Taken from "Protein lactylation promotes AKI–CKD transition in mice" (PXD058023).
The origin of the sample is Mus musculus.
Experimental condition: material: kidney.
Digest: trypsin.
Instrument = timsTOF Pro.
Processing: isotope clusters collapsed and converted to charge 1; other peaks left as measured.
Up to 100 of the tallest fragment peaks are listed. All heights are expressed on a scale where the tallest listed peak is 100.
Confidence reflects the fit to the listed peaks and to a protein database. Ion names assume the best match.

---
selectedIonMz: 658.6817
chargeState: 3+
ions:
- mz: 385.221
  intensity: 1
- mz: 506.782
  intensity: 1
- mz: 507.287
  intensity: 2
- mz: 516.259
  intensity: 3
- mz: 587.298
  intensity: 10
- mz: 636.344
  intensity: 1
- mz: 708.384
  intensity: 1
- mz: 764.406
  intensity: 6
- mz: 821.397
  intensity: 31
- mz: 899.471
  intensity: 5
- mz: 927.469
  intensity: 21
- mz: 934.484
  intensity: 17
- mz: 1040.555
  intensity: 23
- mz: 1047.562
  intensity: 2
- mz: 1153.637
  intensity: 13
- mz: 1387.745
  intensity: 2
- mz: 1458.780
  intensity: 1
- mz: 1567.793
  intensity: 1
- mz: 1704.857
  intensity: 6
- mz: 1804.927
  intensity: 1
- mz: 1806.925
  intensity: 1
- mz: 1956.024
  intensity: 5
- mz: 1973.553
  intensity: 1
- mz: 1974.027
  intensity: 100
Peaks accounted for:
- precursor, 1974.027
- y7, 821.397
- b10, 1040.555
- b9, 927.469
- y8, 934.484
- b11, 1153.637
- y5, 587.298
- b8, 764.406
- y15, 1704.857
- a9, 899.471
- y4, 516.259
- b13, 1387.745
- y9, 1047.562
- b6, 636.344
- b14, 1458.780
- y14, 1567.793
- y3, 385.221
Putative peptide: GLVHTQAGYLLYAAMTHK (confident)
Modified residues: none | Formula: C90H140N24O24S | Calculated mass: 1973.0193 Da | Error: +2.0 ppm | Bond coverage: 10 of 17 | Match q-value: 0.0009 | Source protein: Acetyl-coenzyme A synthetase 2-like, mitochondrial (Acss1, Q99NB1) | Residues: 296-313 | Measured neutral mass: 1973.023 Da | Order not shown by the fragments: G1-V3, T5-Q6, A7-G8, Y12-A13, T16-K18